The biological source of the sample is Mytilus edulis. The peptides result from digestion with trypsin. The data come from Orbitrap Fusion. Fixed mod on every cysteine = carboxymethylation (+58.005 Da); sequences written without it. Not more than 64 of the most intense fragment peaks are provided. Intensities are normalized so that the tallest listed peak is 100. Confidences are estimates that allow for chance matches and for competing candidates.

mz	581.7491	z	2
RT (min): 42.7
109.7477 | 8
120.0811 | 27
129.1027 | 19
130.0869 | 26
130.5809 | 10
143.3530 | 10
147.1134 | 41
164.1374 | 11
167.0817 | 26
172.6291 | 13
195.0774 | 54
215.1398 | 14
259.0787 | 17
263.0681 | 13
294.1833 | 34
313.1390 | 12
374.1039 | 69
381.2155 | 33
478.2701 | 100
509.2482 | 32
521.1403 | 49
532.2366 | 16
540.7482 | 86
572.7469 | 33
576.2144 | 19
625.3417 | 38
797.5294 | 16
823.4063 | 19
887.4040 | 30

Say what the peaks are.
m/z 147.1134: y1
m/z 294.1833: y2
m/z 381.2155: y3
m/z 478.2701: y4
m/z 625.3417: y5
m/z 887.4040: y7
m/z 129.1027: y1-H2O
m/z 130.0869: y1-NH3
m/z 823.4063: y7-CH4SO
m/z 259.0787: b2-NH3
m/z 374.1039: b3-NH3
m/z 521.1403: b4-NH3
m/z 572.7469: precursor-H2O++
m/z 120.0811: imm. F

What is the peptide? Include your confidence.
QM[+15.9949]DM[+15.9949]FPSFK
Posterior probability: 99%

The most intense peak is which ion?
The ion y4 accounts for m/z 478.2701: the last 4 residues (PSFK), charge 1+.

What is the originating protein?
SHSP domain-containing protein (MEDL_53683, A0A8S3UD50), residues 28 to 36.